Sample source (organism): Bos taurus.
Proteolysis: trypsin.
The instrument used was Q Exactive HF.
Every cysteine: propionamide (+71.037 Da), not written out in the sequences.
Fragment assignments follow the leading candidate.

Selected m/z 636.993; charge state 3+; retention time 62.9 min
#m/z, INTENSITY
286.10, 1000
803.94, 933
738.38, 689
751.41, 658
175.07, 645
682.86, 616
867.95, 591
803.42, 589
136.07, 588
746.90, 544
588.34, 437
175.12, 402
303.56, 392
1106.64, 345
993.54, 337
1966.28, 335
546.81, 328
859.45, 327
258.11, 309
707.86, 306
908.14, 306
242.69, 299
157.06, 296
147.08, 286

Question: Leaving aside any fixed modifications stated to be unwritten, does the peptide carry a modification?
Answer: Negative.

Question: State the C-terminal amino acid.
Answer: Arginine, R.

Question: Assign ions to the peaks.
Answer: 175.12 y1 +R; 588.34 y5; 751.41 y6 +Y; 993.54 y8 +NK; 1106.64 y9 +L; 682.86 y11++ +EE; 746.90 y12++ +Q; 803.42 y13++ +L; 867.95 y14++ +E; 175.07 b2 +SS; 738.38 y12-NH3++; 859.45 y14-NH3++; 157.06 b2-H2O; 286.10 b3-H2O; 147.08 a2; 136.07 imm. Y

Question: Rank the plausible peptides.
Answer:
1) SSELQEELNKYTQALR (0.99)

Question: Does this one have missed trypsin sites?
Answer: 1; cleavage was missed after K10.

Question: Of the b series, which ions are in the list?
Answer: b2.